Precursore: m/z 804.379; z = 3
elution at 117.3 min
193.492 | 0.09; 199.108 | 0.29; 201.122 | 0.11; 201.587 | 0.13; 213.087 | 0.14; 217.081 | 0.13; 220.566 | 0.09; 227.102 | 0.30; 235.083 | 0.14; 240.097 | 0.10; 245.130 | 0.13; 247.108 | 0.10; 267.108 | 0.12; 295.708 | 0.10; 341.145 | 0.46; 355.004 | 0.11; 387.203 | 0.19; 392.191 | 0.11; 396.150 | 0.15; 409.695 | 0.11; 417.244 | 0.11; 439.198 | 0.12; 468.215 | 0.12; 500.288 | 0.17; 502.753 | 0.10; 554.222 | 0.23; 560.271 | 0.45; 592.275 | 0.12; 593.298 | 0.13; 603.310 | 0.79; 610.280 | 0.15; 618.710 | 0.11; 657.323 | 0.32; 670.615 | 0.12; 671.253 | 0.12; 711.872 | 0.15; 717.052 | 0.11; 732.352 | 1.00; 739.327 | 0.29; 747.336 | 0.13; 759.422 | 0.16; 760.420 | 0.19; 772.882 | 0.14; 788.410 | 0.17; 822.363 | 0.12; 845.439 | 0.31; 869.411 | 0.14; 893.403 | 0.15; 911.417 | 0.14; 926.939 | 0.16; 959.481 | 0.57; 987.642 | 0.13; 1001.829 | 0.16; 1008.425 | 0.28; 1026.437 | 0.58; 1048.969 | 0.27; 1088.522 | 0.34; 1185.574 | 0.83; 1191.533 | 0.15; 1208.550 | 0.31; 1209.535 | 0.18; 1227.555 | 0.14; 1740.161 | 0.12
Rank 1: ETIEHETADLSPENIEGEIER
Confidence: firm, 99%
PTMs: none
Formula: C100H159N27O42
Monoisotopic mass: 2410.1136 Da
Explained intensity: 57%
Cleavages seen: 11 of 20
Taxon: Chlorobaculum tepidum
Neutral mass: 2410.115 Da
Order not shown by the fragments: E1-H5, T7-A8, L10-S11, G17-E18, I19-R21
Matched peaks:
ion	m/z
y3	417.24
y5	603.31
y6	732.35
y7	845.44
y8	959.48
y9	1088.52
y10	1185.57
y10 2+	593.30
b5	610.28
b6	739.33
b8	911.42
b9	1026.44
b2-H2O	213.09
b5-H2O	592.28
b7-H2O	822.36
b8-H2O	893.40
b9-H2O	1008.43
b11-H2O	1208.55
internal PE-CO	199.11
internal LS	201.12
internal PE	227.10
internal EH	267.11
internal PEN	341.15
internal EHE	396.15

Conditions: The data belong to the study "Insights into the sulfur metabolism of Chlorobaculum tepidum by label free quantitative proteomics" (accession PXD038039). The sample is from Chlorobaculum tepidum TLS. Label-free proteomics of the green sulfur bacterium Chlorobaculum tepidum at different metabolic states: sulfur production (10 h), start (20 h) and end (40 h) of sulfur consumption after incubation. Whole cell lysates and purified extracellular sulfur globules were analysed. Sample details: material: whole cell lysate; time: 20 hours post incubation. The protein sample was treated with trypsin for digestion. Fragmentation type: HCD.